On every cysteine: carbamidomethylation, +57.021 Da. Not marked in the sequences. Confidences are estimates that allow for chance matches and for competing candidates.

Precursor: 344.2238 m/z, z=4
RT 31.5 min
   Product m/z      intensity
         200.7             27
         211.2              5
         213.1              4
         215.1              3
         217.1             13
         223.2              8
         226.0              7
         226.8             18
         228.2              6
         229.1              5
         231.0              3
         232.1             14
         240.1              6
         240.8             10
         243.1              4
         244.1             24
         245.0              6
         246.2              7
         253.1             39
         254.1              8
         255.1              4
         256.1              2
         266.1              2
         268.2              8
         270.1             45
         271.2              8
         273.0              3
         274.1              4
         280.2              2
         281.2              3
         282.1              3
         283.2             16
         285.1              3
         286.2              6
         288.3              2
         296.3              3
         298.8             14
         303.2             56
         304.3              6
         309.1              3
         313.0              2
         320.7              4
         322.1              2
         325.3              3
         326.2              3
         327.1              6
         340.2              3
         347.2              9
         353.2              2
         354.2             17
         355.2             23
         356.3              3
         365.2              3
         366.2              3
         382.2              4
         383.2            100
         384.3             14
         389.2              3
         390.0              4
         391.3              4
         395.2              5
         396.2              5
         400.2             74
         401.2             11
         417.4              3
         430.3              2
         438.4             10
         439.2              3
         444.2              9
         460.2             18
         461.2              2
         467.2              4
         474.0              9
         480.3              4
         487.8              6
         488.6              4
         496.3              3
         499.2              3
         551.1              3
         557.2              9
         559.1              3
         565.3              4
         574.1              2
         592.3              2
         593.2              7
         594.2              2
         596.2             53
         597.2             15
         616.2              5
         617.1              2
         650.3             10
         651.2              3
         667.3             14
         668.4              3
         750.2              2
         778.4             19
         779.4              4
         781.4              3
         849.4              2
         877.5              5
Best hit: LRIPIGKPVPGAR
Certainty: tentative
Alternative assignments: LRLPIGKPVPGAR, tentative
Observed mass: 1372.866 Da
Marked peaks, assuming the first: 246.2 y2, 303.2 y3, 400.2 y4, 200.7 y4²⁺, 499.2 y5, 596.2 y6, 298.8 y6²⁺, 781.4 y8, 270.1 b2, 383.2 b3, 480.3 b4, 240.8 b4²⁺, 650.3 b6, 778.4 b7, 438.4 b8²⁺, 253.1 b2-NH3, 355.2 a3, 384.3 b3 M+1, 401.2 y4 M+1, 597.2 y6 M+1, 651.2 b6 M+1, 779.4 b7 M+1

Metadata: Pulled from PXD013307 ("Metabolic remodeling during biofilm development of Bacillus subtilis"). The analysed material came from Bacillus subtilis subsp. subtilis NCIB 3610 = ATCC 6051 = DSM 10. Conditions of this sample: strain: NCIB 3610; material: pellicle biofilm cells; time: 28 h. The peptides come from proteins digested with trypsin. The spectra were recorded with HCD fragmentation. Fragment m/z values are accurate only to about 0.5.